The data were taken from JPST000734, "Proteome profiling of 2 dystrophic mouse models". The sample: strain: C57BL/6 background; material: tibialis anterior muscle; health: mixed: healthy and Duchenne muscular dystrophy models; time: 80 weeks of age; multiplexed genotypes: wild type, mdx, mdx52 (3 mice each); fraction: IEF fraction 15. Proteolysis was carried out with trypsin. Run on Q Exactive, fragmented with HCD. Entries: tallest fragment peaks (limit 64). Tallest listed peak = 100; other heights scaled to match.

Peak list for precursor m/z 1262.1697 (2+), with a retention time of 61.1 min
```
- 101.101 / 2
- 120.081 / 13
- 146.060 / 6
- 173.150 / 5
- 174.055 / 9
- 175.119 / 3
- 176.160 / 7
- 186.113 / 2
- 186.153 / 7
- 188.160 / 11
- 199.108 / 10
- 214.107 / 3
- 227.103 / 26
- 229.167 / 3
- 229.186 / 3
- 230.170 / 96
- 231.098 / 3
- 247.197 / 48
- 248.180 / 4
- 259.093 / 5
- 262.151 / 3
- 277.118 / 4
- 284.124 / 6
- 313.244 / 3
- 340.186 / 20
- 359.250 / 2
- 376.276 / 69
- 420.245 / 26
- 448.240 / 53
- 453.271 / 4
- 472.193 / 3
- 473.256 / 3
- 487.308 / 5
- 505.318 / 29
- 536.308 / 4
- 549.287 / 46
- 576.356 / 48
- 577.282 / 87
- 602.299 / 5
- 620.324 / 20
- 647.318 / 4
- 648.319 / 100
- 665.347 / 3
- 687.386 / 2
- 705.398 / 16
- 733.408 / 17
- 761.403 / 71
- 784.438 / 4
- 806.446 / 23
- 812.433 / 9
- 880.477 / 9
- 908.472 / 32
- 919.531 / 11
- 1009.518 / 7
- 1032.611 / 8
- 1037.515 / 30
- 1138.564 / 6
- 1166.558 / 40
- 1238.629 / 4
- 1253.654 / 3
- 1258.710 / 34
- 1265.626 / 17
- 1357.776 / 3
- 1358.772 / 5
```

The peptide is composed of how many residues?
The peptide is 17 residues long.

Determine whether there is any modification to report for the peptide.
Yes, the peptide is modified: a TMT 6/10/11-plex tag on the N-terminus, dioxidation on W1 and a TMT 6/10/11-plex tag on K17.

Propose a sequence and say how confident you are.
[TMT6plex]-W[Dioxidation]EALFEEVPELLTEAEK[TMT6plex], probable

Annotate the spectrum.
y1 (376.276) | y2 (505.318) | y3 (576.356) | y4 (705.398) | y5 (806.446) | y6 (919.531) | y7 (1032.611) | y9 (1258.710) | y10 (1357.776) | b1 (448.240) | b2 (577.282) | b3 (648.319) | b4 (761.403) | b5 (908.472) | b6 (1037.515) | b7 (1166.558) | b8 (1265.626) | y1-NH3 (359.250) | y2-H2O (487.308) | y4-H2O (687.386) | a1 (420.245) | a2 (549.287) | a3 (620.324) | a4 (733.408) | a5 (880.477) | a6 (1009.518) | a7 (1138.564) | precursor-NH3^2+ (1253.654) | internal PE-CO (199.108) | internal PE (227.103) | internal TE (231.098) | internal EE (259.093) | internal FE (277.118) | internal PEL (340.186) | internal PELL (453.271) | F immonium (120.081) | intact tag (230.170) | y10 isotope (1358.772)